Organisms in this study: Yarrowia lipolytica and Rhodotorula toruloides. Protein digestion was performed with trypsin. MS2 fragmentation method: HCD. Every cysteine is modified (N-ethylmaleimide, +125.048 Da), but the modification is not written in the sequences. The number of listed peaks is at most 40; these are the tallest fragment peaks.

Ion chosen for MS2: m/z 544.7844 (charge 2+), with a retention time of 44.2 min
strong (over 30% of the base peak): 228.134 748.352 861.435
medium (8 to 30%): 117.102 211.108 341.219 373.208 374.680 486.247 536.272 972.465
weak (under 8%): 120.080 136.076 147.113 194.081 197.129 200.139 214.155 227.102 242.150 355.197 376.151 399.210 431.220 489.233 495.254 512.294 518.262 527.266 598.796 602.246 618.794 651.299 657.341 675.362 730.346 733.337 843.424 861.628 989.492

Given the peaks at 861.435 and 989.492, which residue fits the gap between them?
With a residue mass of 128.059, glutamine (Q) matches the gap of 128.057.

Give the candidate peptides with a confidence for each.
VQLPDYPEK (prob. 99%)

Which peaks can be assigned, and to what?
{"147.113": "y1 +K", "373.208": "y3 +PE", "536.272": "y4 +Y", "651.299": "y5 +D", "748.352": "y6 +P", "374.680": "y6 2+", "861.435": "y7 +L", "431.220": "y7 2+", "989.492": "y8 +Q", "495.254": "y8 2+", "228.134": "b2 +VQ", "341.219": "b3 +L", "355.197": "y3-H2O", "518.262": "y4-H2O", "730.346": "y6-H2O", "843.424": "y7-H2O", "972.465": "y8-NH3", "486.247": "y8-H2O 2+", "211.108": "b2-NH3", "200.139": "a2", "214.155": "internal-QL-CO", "227.102": "internal-PE", "242.150": "internal-QL", "376.151": "internal-PDY", "489.233": "internal-LPDY", "602.246": "internal-PDYPE", "136.076": "imm. Y"}

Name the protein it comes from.
RHTO0S04e07690g1_1 (RHTO0S_04e07690g, A0A061AY60, Rhodotorula toruloides), residues 648 to 656 (shared; other genes: 2).

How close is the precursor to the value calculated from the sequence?
Calc. m/z 544.7848, error -0.7 ppm.

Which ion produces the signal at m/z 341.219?
The peak at m/z 341.219 is b3: the first 3 residues (VQL), charge 1+.